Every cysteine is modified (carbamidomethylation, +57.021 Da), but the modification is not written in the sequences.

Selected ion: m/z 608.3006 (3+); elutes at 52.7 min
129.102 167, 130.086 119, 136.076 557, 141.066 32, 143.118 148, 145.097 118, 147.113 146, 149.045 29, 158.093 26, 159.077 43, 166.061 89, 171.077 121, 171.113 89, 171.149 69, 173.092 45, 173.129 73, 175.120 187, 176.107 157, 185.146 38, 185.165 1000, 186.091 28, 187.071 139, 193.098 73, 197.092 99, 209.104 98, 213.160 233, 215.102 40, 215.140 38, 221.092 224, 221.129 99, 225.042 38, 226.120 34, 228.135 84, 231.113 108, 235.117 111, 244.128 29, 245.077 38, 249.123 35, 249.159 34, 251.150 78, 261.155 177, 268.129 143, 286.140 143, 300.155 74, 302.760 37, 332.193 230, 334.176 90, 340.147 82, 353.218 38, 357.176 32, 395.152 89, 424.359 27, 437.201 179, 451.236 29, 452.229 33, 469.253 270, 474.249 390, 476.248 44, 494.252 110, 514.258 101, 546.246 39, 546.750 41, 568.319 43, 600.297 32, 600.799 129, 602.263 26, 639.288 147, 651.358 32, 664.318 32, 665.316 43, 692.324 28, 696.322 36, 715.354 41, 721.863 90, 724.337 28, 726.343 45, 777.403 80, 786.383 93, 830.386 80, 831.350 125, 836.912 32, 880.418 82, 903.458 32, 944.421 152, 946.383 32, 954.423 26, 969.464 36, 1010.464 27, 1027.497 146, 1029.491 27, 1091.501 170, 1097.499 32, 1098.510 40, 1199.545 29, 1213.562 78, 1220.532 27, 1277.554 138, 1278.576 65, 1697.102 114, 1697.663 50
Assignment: VIYGLGEFNDM(+15.99)VHANK - 99%
Modified residues: oxidation on M11 | Chemical formula: C81H123N21O25S | Mass error: +4.4 ppm | Cleavages seen: 13 of 15 | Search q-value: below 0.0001 | Precursor neutral mass: 1821.880 Da | Order not shown by the fragments: V1-I2, G4-L5
Peak identities:
- a2, 185.165
- imm Y, 136.076
- y4, 469.253
- b2, 213.160
- y3, 332.193
- y2, 261.155
- y9, 1091.501
- y1-H2O, 129.102
- y8, 944.421
- y11 2+, 639.288
- y1, 147.113
- y9-CH4SO, 1027.497
- y11, 1277.554
- y1-NH3, 130.086
- int. IYG, 334.176
- int. GLG, 228.135
- y7, 830.386
- y11-CH4SO, 1213.562
- int. LGE, 300.155
- y5, 568.319
- y9 2+ M+1, 546.750
- y6, 715.354
- y9 2+, 546.246
- y4-NH3, 452.229
- int. GLGE, 357.176
- y6-CH4SO, 651.358
- y2-NH3, 244.128
- y13 2+, 724.337
- y10, 1220.532
- y10-NH3 2+, 602.263

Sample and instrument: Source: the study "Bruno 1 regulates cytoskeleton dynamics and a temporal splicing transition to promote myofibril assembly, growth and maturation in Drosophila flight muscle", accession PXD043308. The biological material was derived from Drosophila melanogaster. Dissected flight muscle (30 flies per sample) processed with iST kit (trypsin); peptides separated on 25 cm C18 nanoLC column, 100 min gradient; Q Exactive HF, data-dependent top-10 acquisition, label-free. Experimental condition: material: flight muscle. The sample was digested using trypsin. Acquisition: HCD on Q Exactive HF.